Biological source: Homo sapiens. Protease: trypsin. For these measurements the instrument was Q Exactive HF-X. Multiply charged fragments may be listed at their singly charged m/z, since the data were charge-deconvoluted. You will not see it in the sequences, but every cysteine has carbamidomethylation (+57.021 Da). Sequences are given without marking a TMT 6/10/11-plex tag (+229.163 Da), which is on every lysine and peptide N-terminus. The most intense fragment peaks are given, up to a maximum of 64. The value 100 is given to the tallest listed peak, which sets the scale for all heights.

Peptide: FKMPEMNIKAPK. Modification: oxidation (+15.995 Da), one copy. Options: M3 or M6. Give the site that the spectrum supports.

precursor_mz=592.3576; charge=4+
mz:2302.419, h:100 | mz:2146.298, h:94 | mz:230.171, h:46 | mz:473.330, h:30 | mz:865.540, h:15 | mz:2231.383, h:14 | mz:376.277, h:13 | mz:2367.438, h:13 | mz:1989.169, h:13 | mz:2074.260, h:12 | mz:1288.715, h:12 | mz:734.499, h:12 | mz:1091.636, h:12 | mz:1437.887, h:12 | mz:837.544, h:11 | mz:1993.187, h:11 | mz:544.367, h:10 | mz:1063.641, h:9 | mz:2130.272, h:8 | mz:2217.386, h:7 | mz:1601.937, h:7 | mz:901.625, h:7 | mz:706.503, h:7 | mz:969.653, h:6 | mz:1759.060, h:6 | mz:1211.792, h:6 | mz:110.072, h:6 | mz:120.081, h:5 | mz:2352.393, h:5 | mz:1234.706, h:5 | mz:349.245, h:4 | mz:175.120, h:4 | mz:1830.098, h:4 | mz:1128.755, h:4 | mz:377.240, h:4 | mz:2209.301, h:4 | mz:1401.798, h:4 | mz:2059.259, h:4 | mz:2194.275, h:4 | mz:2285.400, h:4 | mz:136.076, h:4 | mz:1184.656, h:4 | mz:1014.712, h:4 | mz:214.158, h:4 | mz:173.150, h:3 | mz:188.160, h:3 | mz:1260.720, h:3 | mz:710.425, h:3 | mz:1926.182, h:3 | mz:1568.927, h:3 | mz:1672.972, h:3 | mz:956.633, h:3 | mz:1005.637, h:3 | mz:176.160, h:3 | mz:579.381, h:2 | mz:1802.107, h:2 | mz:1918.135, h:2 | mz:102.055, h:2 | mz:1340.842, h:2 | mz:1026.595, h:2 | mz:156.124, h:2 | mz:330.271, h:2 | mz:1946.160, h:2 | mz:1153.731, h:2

The modified residue is M6: FKMPEM[+15.9949]NIKAPK. Putting the modification on M6 matches b3 at 865.540 and b5 at 1091.636; putting it on M3 does not.

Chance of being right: 0.99
Marked peaks: {"102.055": "Imm-E", "120.081": "Imm-F", "230.171": "whole tag", "349.245": "a1", "376.277": "y1", "377.240": "b1", "473.330": "y2", "544.367": "y3", "706.503": "a2", "734.499": "b2", "837.544": "a3", "865.540": "b3", "901.625": "y4", "1014.712": "y5", "1063.641": "a5", "1091.636": "b5", "1128.755": "y6", "1211.792": "y7-64", "1288.715": "b7-64", "1340.842": "y8-64", "1401.798": "b8-64", "1437.887": "y9-64", "1568.927": "y10-64", "1759.060": "b9-64", "1830.098": "b10-64", "1926.182": "y11-64"}